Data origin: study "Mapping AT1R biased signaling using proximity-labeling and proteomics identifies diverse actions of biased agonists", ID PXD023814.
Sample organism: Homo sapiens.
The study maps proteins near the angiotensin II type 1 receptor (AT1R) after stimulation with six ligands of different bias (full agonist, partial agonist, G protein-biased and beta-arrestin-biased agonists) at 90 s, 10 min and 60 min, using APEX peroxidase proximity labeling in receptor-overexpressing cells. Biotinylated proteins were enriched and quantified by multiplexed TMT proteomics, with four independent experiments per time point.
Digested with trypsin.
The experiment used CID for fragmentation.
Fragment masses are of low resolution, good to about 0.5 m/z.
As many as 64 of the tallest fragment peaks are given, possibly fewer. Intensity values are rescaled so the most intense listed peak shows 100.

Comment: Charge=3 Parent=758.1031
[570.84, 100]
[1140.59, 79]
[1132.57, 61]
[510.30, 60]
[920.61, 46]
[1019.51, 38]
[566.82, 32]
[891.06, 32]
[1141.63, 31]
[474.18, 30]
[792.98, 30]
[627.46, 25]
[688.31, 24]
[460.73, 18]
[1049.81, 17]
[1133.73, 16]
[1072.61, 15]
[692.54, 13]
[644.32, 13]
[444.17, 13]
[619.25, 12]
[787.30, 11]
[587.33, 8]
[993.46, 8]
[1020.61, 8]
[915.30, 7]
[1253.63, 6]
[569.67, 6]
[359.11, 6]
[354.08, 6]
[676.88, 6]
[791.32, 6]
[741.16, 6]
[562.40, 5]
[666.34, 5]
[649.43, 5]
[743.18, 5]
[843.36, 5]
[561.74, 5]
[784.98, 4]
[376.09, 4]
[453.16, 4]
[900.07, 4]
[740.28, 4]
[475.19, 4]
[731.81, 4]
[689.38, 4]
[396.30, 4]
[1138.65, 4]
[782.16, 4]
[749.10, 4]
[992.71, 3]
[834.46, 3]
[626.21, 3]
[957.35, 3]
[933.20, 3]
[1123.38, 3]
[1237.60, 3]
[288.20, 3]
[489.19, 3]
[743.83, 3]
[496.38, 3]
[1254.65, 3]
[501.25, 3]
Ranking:
- (tmt)-LTSLFEVLPQQVTIDAIR: 0.90
Formula: C101[13C]4H175N24[15N]O30; Calculated monoisotopic mass: 2271.3041 Da; Intensity explained: 82%; Bond coverage: 13 of 17; Neutral mass: 2271.287 Da
Fragment annotation:
288.20: y2 +IR
359.11: y3 +A
474.18: y4 +D
587.33: y5 +I
688.31: y6 +T
787.30: y7 +V
1140.59: y10 +PQQ
570.84: y10 2+
1253.63: y11 +L
627.46: y11 2+
676.88: y12 2+ +V
444.17: b2 +(tmt)-LT
644.32: b4 +SL
791.32: b5 +F
920.61: b6 +E
460.73: b6 2+
1019.51: b7 +V
510.30: b7 2+
1132.57: b8 +L
566.82: b8 2+
792.98: b12 2+
843.36: b13 2+ +T
900.07: b14 2+ +I
1049.81: b17 2+ +DAI
834.46: b13-H2O 2+
891.06: b14-H2O 2+
475.19: y4 13C
689.38: y6 13C
1020.61: b7 13C
1133.73: b8 13C
1141.63: y10 13C
1254.65: y11 13C